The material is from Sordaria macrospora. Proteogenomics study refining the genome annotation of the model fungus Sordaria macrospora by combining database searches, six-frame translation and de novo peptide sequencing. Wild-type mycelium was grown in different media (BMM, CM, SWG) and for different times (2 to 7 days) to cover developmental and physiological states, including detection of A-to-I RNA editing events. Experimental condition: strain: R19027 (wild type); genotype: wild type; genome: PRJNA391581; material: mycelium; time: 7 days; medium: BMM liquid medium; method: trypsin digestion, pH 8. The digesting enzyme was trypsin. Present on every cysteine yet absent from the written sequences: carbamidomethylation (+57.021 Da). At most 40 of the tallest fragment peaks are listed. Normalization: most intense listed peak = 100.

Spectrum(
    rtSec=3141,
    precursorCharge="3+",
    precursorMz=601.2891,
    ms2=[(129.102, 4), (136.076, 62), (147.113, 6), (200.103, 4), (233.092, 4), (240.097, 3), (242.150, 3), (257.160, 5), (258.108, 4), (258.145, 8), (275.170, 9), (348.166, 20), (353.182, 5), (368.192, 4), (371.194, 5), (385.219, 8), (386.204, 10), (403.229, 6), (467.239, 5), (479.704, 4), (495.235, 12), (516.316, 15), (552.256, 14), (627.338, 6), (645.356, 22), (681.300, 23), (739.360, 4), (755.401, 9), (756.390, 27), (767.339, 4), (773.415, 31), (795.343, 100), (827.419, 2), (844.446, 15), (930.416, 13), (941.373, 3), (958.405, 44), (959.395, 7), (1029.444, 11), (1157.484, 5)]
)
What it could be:
1) [Gln->pyro-Glu]-QVHFGENYAQELQQK (0.99)
Modified residues: cyclisation to pyroglutamate on the N-terminus
Molecular formula: C80H116N22O26
Monoisotopic mass: 1800.8431 Da
Error: +1.3 ppm
Explained intensity: 95%
Source protein: Pyridoxal phosphate homeostasis protein (SMACR_09360, A0A8S8Z9W3)
Position in protein: 61-75
Protein's organism: Sordaria macrospora
Neutral mass: 1800.845 Da
Residues the ladder does not order: Q1-H3
Interpreted peaks:
795.343 b7
136.076 Y immonium
958.405 b8
773.415 y6
756.390 y6-NH3
681.300 b6
645.356 y5
348.166 b3
516.316 y4
844.446 y7
552.256 b5
930.416 a8
495.235 b4
1029.444 b9
386.204 y3-NH3
755.401 y6-H2O
275.170 y2
258.145 y2-NH3
385.219 y3-H2O
147.113 y1
403.229 y3
627.338 y5-H2O
467.239 a4
257.160 y2-H2O
371.194 int(QEL)
353.182 int(QEL-H2O)
129.102 y1-H2O
479.704 b8++
258.108 int(QE)
200.103 int(AQ)
240.097 int(QE-H2O)
242.150 int(LQ)
941.373 b8-NH3
827.419 y7-NH3